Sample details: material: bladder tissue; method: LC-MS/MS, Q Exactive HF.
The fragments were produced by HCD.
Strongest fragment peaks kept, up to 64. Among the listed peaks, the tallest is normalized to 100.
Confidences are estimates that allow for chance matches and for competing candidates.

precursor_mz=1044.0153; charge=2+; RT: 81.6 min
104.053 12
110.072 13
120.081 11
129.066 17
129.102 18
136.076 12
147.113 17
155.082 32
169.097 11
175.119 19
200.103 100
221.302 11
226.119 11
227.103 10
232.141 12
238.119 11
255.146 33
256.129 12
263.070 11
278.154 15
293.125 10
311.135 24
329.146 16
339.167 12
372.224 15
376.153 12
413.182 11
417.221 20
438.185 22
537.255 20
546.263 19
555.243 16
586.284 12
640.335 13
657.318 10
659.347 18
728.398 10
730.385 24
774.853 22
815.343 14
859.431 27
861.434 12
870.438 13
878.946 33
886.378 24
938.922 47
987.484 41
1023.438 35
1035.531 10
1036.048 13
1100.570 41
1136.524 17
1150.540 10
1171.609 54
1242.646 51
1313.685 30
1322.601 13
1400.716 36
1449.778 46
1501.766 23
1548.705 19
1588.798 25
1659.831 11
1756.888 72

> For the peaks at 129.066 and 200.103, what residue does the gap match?
The gap equals 71.037 and corresponds to alanine (A), which has a residue mass of 71.037.

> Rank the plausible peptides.
GAAMPASTSAAALQEALENAGR - 0.99

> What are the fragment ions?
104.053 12 imm(M)
110.072 13 ?
120.081 11 ?
129.066 17 b2
129.102 18 ?
136.076 12 ?
147.113 17 ?
155.082 32 ?
169.097 11 int(PA)
175.119 19 y1
200.103 100 b3
221.302 11 ?
226.119 11 ?
227.103 10 ?
232.141 12 y2
238.119 11 int(PAS-H2O)
255.146 33 ?
256.129 12 int(PAS)
263.070 11 ?
278.154 15 ?
293.125 10 ?
311.135 24 int(QEA-H2O)
329.146 16 int(QEA)
339.167 12 ?
372.224 15 ?
376.153 12 ?
413.182 11 ?
417.221 20 y4
438.185 22 ?
537.255 20 ?
546.263 19 y5
555.243 16 ?
586.284 12 ?
640.335 13 ?
657.318 10 ?
659.347 18 y6
728.398 10 ?
730.385 24 y7
774.853 22 ?
815.343 14 ?
859.431 27 y8
861.434 12 ?
870.438 13 y18-NH3^2
878.946 33 y18^2
886.378 24 ?
938.922 47 ?
987.484 41 y9
1023.438 35 ?
1035.531 10 ?
1036.048 13 ?
1100.570 41 y10
1136.524 17 ?
1150.540 10 ?
1171.609 54 y11
1242.646 51 y12
1313.685 30 y13
1322.601 13 ?
1400.716 36 y14
1449.778 46 ?
1501.766 23 y15
1548.705 19 ?
1588.798 25 y16
1659.831 11 y17
1756.888 72 y18

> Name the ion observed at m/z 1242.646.
The ion observed at m/z 1242.646 is y12. It represents the last 12 residues (AALQEALENAGR), charge 1+.

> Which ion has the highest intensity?
m/z 200.103 is labelled b3, which refers to the first 3 residues (GAA), charge 1+.

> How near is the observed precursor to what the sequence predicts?
Computed m/z 1044.0129, giving +2.3 ppm error.

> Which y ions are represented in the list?
y1, y2, y4, y5, y6, y7, y8, y9, y10, y11, y12, y13, y14, y15, y16, y17 and y18.